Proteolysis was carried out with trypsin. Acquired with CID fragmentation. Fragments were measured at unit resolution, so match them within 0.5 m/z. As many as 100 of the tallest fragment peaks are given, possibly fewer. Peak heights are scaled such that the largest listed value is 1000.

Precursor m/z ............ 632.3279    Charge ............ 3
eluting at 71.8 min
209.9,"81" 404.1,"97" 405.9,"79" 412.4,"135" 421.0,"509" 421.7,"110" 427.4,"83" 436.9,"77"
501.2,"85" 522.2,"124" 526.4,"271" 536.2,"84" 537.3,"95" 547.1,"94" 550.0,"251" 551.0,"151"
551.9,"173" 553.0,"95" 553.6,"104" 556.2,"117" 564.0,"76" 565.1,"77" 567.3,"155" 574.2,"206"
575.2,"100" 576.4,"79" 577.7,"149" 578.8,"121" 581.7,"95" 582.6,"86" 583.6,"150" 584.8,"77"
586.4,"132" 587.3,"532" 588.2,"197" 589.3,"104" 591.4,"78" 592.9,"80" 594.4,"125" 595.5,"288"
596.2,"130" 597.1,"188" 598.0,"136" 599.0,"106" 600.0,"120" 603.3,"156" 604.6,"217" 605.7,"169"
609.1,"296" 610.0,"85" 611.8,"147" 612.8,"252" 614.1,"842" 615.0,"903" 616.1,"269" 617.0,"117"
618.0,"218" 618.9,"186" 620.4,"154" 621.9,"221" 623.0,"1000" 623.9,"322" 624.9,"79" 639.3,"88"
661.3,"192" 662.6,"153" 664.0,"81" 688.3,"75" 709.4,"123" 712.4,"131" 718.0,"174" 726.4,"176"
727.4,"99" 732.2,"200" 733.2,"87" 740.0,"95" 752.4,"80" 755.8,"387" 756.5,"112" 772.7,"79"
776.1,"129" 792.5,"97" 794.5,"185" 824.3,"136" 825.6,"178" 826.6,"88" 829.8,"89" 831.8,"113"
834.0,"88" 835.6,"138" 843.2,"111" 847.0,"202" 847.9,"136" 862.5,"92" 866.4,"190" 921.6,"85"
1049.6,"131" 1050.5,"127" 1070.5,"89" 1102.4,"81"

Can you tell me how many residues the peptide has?
It contains 16 residues.

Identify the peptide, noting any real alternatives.
* DREITLDDLYSLNLSK, probable

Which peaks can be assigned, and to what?
b9^2 536.2, y5 574.2, y5 13C 575.2, b5 615.0, b5 13C 616.1, b10^2 618.0, y6 or b11^2 661.3, b12^2 718.0, y7 824.3, b7 843.2

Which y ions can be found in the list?
y5 and y7.

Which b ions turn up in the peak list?
b5, b7, b9, b10 and b12.